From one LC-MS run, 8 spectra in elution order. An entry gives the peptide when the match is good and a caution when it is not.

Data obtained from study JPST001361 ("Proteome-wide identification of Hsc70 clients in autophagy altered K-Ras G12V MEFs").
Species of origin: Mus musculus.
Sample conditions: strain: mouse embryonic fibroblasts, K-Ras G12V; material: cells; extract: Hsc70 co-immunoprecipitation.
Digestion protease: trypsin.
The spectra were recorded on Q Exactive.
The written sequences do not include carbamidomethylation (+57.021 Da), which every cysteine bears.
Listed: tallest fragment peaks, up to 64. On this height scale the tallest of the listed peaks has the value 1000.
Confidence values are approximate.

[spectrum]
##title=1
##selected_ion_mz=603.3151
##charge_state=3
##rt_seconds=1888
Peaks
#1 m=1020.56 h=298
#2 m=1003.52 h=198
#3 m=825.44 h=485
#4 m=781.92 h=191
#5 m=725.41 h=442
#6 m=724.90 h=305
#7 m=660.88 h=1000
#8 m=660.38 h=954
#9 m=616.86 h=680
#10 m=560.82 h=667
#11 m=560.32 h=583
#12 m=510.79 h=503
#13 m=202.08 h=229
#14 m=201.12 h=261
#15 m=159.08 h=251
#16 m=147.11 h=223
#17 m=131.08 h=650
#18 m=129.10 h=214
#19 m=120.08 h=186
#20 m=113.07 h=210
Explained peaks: 120.08 imm F, 129.10 y1-H2O, 131.08 a2, 147.11 y1, 159.08 b2, 201.12 internal-SL, 202.08 internal-SN, 510.79 y9(2+), 560.32 y10(2+), 560.82 y10(2+) iso1, 616.86 y11(2+), 660.38 y12(2+), 660.88 y12(2+) iso1, 724.90 y13(2+), 725.41 y13(2+) iso1, 781.92 y14(2+), 825.44 y15(2+), 1020.56 y9
Best match: ASSNESLVANRLTGNFK
Confidence: very strong
Other contenders: none in contention
Calculated mass: 1806.9224 Da; Bonds covered: 8 of 16; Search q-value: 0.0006

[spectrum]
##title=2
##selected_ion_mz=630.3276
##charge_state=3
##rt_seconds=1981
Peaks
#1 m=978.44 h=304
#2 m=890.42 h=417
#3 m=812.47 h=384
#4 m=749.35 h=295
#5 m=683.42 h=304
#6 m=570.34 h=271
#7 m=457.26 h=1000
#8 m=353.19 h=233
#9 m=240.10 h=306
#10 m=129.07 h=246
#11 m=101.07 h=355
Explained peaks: 101.07 imm Q, 457.26 y4, 570.34 y5, 683.42 y6, 749.35 b6, 812.47 y7, 978.44 b8
Best match: MRYSPNTQVEILPQGR
Confidence: strong
Other contenders: none in contention
Calculated mass: 1887.9625 Da; Bonds covered: 6 of 15; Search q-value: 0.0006

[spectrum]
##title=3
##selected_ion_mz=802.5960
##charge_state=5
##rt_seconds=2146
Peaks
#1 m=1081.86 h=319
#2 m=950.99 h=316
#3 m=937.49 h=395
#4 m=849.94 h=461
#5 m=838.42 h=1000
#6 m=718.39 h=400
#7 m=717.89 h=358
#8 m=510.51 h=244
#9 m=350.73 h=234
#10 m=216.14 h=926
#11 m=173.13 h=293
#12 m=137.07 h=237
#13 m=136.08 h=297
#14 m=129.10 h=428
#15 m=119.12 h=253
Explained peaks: 129.10 y1-H2O, 136.08 imm Y, 173.13 a2, 216.14 internal-SK, 717.89 b14(2+), 718.39 b14(2+) iso1, 838.42 y7, 849.94 b16(2+), 937.49 y8, 950.99 b18(2+)
Best match: SISKPEGTPRGPQVYTMAPPKEEM(ox)TQSQVSITCMVK
Confidence: weak
Other contenders: none in contention

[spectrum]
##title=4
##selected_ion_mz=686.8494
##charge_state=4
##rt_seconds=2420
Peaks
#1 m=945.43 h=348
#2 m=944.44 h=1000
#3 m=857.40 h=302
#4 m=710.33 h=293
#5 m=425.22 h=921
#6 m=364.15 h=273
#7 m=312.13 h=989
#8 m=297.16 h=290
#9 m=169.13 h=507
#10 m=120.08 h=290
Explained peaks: 120.08 imm F, 297.16 internal-PQA, 312.13 b3, 364.15 internal-SFE, 425.22 b4, 710.33 y6, 857.40 y7, 944.44 y8
Best match: SSHLPTEVTEKPQAVPVSFEFSEAK
Confidence: weak
Other contenders: none in contention

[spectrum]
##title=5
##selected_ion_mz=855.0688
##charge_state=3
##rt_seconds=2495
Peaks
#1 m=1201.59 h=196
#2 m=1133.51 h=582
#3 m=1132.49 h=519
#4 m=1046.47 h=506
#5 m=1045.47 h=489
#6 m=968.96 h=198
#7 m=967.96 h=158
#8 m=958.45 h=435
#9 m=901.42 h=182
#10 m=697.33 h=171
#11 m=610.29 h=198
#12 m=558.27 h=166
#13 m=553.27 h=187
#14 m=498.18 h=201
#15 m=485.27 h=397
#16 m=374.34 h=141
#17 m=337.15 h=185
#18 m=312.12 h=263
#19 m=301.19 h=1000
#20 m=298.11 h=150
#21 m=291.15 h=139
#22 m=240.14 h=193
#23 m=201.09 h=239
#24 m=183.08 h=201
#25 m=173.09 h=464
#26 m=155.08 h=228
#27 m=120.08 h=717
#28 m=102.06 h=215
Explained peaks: 102.06 a1, 120.08 imm F, 155.08 internal-PG, 173.09 a2, 183.08 b2-H2O, 201.09 b2, 301.19 y3, 312.12 b3-H2O, 485.27 y5, 498.18 b5-H2O, 967.96 y18(2+), 1201.59 y12
Best match: EAEADLSFQSFHSTQTDLAPSPGK
Confidence: weak
Other contenders: none in contention

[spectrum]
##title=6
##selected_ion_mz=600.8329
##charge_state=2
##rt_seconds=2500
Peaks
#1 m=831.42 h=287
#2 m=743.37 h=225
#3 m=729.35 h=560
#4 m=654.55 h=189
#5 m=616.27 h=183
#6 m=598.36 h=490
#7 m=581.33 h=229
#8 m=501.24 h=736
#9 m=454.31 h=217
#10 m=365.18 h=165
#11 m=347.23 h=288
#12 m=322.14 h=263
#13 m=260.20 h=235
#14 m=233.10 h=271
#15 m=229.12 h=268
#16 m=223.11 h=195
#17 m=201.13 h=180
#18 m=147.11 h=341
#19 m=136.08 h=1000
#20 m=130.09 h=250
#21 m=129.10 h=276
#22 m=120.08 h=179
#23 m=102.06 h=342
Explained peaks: no ion series assigned
Best match: no peptide assigned

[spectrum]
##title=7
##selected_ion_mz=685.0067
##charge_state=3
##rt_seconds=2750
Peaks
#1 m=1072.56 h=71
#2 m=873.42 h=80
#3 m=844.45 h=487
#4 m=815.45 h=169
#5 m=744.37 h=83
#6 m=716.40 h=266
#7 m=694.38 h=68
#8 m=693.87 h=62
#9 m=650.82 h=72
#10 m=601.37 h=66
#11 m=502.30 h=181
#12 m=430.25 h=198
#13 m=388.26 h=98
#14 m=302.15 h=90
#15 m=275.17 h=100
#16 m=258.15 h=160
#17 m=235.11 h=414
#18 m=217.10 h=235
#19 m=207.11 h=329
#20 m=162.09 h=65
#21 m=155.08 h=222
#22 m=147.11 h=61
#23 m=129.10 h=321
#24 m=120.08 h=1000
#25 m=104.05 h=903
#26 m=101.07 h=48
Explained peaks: 101.07 imm Q, 104.05 imm M, 120.08 imm F, 129.10 y1-H2O, 147.11 y1, 155.08 internal-PG, 207.11 a2, 217.10 b2-H2O, 235.11 b2, 258.15 y2-NH3, 275.17 y2, 302.15 internal-PGF, 388.26 y3, 430.25 internal-PGFK, 502.30 y4, 601.37 y5, 693.87 y13(2+), 716.40 y6, 815.45 y7, 844.45 y16(2+), 1072.56 y10
Best match: FSMPGFKGEGAEVDVNLQK
Confidence: very strong
Other contenders: none in contention
Calculated mass: 2051.9986 Da; Bonds covered: 11 of 18; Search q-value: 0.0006

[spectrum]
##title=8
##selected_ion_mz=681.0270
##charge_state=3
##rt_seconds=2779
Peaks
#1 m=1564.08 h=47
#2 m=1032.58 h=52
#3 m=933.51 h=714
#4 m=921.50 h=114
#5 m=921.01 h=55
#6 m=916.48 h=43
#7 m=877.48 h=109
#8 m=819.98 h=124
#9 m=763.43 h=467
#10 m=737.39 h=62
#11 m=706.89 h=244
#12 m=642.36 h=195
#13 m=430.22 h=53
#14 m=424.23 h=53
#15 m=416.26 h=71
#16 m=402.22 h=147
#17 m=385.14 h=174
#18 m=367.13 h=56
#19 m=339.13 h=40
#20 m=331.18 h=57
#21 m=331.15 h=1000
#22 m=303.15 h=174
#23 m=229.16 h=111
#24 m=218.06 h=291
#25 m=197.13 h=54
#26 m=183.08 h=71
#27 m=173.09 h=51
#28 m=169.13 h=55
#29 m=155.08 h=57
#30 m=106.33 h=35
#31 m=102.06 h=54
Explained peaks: 102.06 a1, 173.09 a2, 183.08 b2-H2O, 385.14 b4-H2O, 416.26 y3, 642.36 y10(2+), 706.89 y11(2+), 763.43 y12(2+), 819.98 y13(2+), 877.48 y14(2+), 921.01 y15(2+)
Best match: EASDLLEQNRLLQDQLR
Confidence: strong
Other contenders: none in contention
Calculated mass: 2040.0600 Da; Bonds covered: 7 of 16; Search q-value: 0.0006